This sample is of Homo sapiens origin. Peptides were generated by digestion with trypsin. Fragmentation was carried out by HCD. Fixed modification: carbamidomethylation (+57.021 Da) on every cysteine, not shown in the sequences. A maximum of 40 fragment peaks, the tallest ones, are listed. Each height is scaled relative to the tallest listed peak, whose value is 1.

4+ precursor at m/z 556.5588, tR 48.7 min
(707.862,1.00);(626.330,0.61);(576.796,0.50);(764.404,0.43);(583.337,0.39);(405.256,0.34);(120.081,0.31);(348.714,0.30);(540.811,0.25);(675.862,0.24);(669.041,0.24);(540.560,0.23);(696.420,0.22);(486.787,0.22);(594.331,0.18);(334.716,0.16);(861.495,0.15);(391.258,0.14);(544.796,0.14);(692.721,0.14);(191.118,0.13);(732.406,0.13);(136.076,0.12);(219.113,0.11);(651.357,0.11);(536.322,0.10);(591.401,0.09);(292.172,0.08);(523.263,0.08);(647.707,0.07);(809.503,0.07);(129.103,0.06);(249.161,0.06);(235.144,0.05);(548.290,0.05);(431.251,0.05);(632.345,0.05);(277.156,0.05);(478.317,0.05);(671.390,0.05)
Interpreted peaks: 523.263 y4, 651.357 y5 +K, 861.495 y7 +PL, 431.251 y7^2+, 548.290 y9^2+ +SM(+15.99), 576.796 y10^2+ +G, 626.330 y11^2+ +V, 707.862 y12^2+ +Y, 764.404 y13^2+ +L, 669.041 y17^3+, 692.721 y18^3+ +A, 219.113 b2 +FA, 583.337 b5 +KVH, 292.172 b5^2+, 696.420 b6 +I, 348.714 b6^2+, 809.503 b7 +L, 405.256 b7^2+, 486.787 b8^2+ +Y, 536.322 b9^2+ +V, 544.796 y10-CH4SO^2+, 594.331 y11-CH4SO^2+, 675.862 y12-CH4SO^2+, 732.406 y13-CH4SO^2+, 191.118 a2, 540.560 p-CH4SO^4+, 249.161 internal LY-CO, 277.156 internal LY, 478.317 internal KVHI, 120.081 imm. F, 136.076 imm. Y, 540.811 p-CH4SO^4+ M+1
Best match: FAKVHILYVGSM(+15.99)PLKNSFR [99%]
Molecular formula: C104H163N27O25S
Calculated monoisotopic mass: 2222.2034 Da
Backbone bonds with an ion: 11 of 18
Protein: Exosome complex component CSL4 (EXOSC1, Q9Y3B2)
Protein positions: 82-100